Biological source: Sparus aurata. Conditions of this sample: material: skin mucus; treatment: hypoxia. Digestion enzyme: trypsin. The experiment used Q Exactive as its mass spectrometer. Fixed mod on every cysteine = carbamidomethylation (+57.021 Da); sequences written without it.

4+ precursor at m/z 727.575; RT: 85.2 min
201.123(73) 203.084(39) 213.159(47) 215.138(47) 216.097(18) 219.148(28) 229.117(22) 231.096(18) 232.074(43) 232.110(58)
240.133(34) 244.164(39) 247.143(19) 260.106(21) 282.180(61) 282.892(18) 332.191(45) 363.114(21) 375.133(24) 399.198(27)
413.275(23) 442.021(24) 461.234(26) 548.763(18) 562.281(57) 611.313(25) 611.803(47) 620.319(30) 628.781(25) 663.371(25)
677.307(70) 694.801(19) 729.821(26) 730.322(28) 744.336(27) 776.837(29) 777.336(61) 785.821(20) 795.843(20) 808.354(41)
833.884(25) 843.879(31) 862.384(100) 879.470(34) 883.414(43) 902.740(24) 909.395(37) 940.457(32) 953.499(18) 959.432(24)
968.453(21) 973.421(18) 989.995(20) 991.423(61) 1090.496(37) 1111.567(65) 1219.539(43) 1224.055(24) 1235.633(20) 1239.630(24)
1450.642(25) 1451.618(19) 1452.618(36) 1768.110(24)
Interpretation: MACVDASTKDELHMVEVEGQDTEGQK
Assignment confidence: good, 90%
Mods: only the fixed ones; Calculated mass: 2906.2732 Da; Matched intensity: 29%; From protein: Nucleophosmin 1a (npm1a, A0A671TUQ4); Precursor neutral mass: 2906.271 Da
Ion assignments:
y3 +GQK: 332.191
y4 +E: 461.234
y5 +T: 562.281
y6 +D: 677.307
y8 +GQ: 862.384
y9 +E: 991.423
y10 +V: 1090.496
y11 +E: 1219.539
b2 +MA: 203.084
b3 +C: 363.114
b13^2+: 729.821
b16^2+ +MVE: 909.395
y9-18: 973.421
int(CVD): 375.133
b13^2+ M+1: 730.322